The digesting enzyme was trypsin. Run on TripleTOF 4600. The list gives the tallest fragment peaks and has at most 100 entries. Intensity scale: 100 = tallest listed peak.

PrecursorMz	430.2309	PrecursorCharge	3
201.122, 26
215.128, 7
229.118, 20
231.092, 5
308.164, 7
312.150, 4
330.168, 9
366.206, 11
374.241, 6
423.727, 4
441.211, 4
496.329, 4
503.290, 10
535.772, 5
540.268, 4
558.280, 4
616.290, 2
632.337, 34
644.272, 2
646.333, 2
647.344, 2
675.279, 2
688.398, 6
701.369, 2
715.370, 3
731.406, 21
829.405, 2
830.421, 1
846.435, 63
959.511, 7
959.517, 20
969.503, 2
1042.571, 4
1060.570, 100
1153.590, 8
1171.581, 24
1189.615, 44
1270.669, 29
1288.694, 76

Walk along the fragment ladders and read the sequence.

From precursor m/z 430.2309 and charge 3+, the neutral mass comes to 1287.671 Da.

From the C-terminus, the y series, with water plus one proton (19.018) as its origin:
y(n) 503.290: +484.272 = a gap, not read here
y(n) 632.337: +129.047 = E
y(n) 731.406: +99.069 = V
y(n) 846.435: +115.029 = D
y(n) 959.517: +113.082 = L/I
y(n) 1060.570: +101.053 = T
y(n) 1189.615: +129.045 = E
What is left from the last y ion to MH+: 99.06 = V

b series | from N-terminus | start H+ (1.007):
b2 229.118: +228.111 = maybe D + L/I, or E + V, or M + P; order not shown
b3 330.168: +101.050 = T
b5 558.280: +228.112 = maybe D + L/I, or E + V, or M + P; order not shown

From these steps alone: VETLDVE[484.272 Da]. Read L as L or I.

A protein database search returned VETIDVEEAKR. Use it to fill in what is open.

484.272: EAKR, 484.276 by calculation
Its calculated mass is 1287.667 Da, and the precursor gives 1287.671.

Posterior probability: 0.99
Assignments:
- 503.290: y_4
- 632.337: y_5
- 731.406: y_6
- 366.206: y_6++
- 846.435: y_7
- 423.727: y_7++
- 959.517: y_8
- 1060.570: y_9
- 1189.615: y_10
- 229.118: b_2
- 330.168: b_3
- 558.280: b_5
- 308.164: y_5-NH3++
- 829.405: y_7-NH3
- 1042.571: y_9-H2O
- 1171.581: y_10-H2O
- 312.150: b_3-H2O
- 540.268: b_5-H2O
- 201.122: a_2